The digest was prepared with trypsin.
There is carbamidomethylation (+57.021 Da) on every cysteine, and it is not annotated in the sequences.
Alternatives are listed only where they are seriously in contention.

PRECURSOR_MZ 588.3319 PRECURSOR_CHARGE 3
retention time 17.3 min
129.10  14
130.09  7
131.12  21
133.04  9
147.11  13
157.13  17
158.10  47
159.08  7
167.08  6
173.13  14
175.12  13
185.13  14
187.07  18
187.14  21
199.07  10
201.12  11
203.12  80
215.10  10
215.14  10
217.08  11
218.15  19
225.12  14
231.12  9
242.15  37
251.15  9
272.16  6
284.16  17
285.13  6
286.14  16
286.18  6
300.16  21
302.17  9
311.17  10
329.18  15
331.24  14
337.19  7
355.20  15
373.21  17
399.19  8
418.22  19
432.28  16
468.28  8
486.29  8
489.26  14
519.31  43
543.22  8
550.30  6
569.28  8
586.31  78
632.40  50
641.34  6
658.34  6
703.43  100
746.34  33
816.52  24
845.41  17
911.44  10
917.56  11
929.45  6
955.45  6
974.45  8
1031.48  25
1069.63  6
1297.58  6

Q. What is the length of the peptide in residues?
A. Peptide length = 17 residues.

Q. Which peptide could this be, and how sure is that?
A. IQSLSESTTIAISTLAK
Probability: 0.99

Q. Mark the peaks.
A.
y1 147.11
y2 218.15
y3 331.24
y4 432.28
y5 519.31
y6 632.40
y7 703.43
y8 816.52
y9 917.56
b2 242.15
b3 329.18
b6 658.34
y1-H2O 129.10
y1-NH3 130.09
y2-NH3 201.12
b2-NH3 225.12
b3-H2O 311.17
b9-H2O 929.45
AIS internal 272.16
IST-H2O internal 284.16
TIA internal 286.18
IST internal 302.17
AIST internal 373.21

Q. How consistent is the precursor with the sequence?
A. The expected m/z is 588.3314, making the error +0.8 ppm.

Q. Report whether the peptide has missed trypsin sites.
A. No, none.

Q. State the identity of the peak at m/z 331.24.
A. mz=331.24; ion=y3; description=the last 3 residues (LAK), charge 1+